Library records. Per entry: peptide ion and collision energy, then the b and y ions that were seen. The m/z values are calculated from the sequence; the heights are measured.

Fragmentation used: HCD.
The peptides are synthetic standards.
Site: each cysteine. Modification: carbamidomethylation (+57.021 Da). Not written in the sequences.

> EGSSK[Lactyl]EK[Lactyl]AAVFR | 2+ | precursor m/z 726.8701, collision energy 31
175.119; 55 [y1]
187.071; 5 [b2]
274.103; 7 [b3]
322.187; 65 [y2]
382.227; 1 [y6 2+]
421.256; 41 [y3]
492.293; 46 [y4]
546.806; 9 [y8 2+]
561.251; 2 [b5]
563.330; 81 [y5]
590.322; 4 [y9 2+]
690.294; 1 [b6]
763.446; 63 [y6]
890.410; 2 [b7]
892.489; 100 [y7]
961.447; 7 [b8]
1032.484; 2 [b9]
1092.605; 28 [y8]
1131.553; 2 [b10]
1179.637; 14 [y9]
1266.669; 7 [y10]

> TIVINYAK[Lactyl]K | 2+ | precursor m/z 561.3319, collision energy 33
147.113; 17 [y1]
215.139; 87 [b2]
314.207; 28 [b3]
347.229; 35 [y2]
348.190; 3 [y5 2+]
404.732; 3 [y6 2+]
418.266; 22 [y3]
427.292; 2 [b4]
454.266; 4 [y7 2+]
581.329; 22 [y4]
695.372; 59 [y5]
704.398; 3 [b6]
808.456; 46 [y6]
907.525; 100 [y7]

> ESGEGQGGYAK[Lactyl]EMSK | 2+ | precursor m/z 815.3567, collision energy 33
147.113; 31 [y1]
234.145; 29 [y2]
274.103; 15 [b3]
365.185; 32 [y3]
494.228; 28 [y4]
694.344; 28 [y5]
765.381; 50 [y6]
928.444; 15 [y7]
985.466; 45 [y8]
1042.487; 100 [y9]
1227.567; 51 [y11]

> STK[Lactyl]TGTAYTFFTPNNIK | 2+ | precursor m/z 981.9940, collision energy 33
147.113; 5 [y1]
189.087; 2 [b2]
260.197; 5 [y2]
374.240; 8 [y3]
389.203; 13 [b3]
488.283; 5 [y4]
490.251; 6 [b4]
492.238; 1 [b9 2+]
547.272; 1 [b5]
585.336; 100 [y5]
639.306; 1 [b11 2+]
648.320; 1 [b6]
686.383; 29 [y6]
719.357; 1 [b7]
795.378; 1 [b14 2+]
833.452; 17 [y7]
882.420; 1 [b8]
980.520; 19 [y8]
1081.568; 25 [y9]
1244.631; 23 [y10]
1315.668; 15 [y11]
1416.716; 7 [y12]
1473.737; 17 [y13]
1574.785; 13 [y14]

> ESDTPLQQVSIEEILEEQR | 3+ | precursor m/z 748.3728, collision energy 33
175.119; 32 [y1]
217.082; 20 [b2]
303.178; 51 [y2]
432.220; 33 [y3]
433.157; 17 [b4]
561.263; 90 [y4]
674.347; 100 [y5]
771.352; 11 [b7]
787.431; 32 [y6]
899.411; 16 [b8]
916.473; 56 [y7]
998.479; 20 [b9]
1045.516; 70 [y8]
1158.600; 20 [y9]
1245.632; 47 [y10]
1344.701; 11 [y11]

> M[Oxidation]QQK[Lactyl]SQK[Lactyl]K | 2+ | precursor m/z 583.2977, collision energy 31
147.113; 53 [y1]
276.101; 55 [b2]
347.229; 55 [y2]
381.721; 2 [y5 2+]
404.160; 30 [b3]
445.751; 2 [y6 2+]
475.287; 19 [y3]
509.780; 6 [y7 2+]
510.245; 4 [b7 2+]
562.320; 100 [y4]
604.276; 11 [b4]
691.308; 2 [b5]
762.436; 94 [y5]
819.367; 3 [b6]
890.494; 57 [y6]
1018.553; 8 [y7]
1019.483; 3 [b7]

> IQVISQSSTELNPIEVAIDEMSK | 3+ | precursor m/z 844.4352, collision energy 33
147.113; 14 [y1]
234.145; 11 [y2]
242.150; 86 [b2]
341.218; 51 [b3]
365.185; 15 [y3]
454.302; 10 [b4]
494.228; 20 [y4]
609.255; 30 [y5]
616.316; 15 [y11 2+]
669.393; 12 [b6]
722.339; 27 [y6]
756.425; 8 [b7]
793.376; 54 [y7]
892.444; 40 [y8]
1021.487; 67 [y9]
1073.547; 18 [b10]
1134.571; 19 [y10]
1186.631; 6 [b11]
1231.624; 100 [y11]
1300.674; 7 [b12]
1345.667; 20 [y12]

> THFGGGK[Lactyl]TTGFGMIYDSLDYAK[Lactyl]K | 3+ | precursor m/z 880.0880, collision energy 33
147.113; 25 [y1]
239.114; 26 [b2]
347.229; 43 [y2]
379.185; 3 [b7 2+]
386.182; 8 [b3]
418.266; 35 [y3]
443.204; 2 [b4]
508.743; 4 [b10 2+]
557.247; 6 [b6]
581.329; 38 [y4]
582.278; 4 [b11 2+]
587.785; 4 [y9 2+]
610.788; 21 [b12 2+]
676.309; 5 [b13 2+]
696.356; 36 [y5]
738.358; 2 [y12 2+]
757.363; 24 [b7]
809.440; 16 [y6]
814.382; 3 [b15 2+]
840.403; 13 [y14 2+]
858.410; 14 [b8]
896.472; 36 [y7]
915.412; 5 [b17 2+]
941.451; 7 [y16 2+]
959.458; 7 [b9]
1011.499; 56 [y8]
1016.480; 25 [b10]
1041.509; 5 [y17 2+]
1070.019; 4 [y18 2+]
1163.548; 15 [b11]
1174.563; 100 [y9]
1220.569; 63 [b12]
1287.647; 25 [y10]
1351.610; 44 [b13]
1418.687; 5 [y11]
1464.694; 14 [b14]
1475.709; 10 [y12]
1679.799; 3 [y14]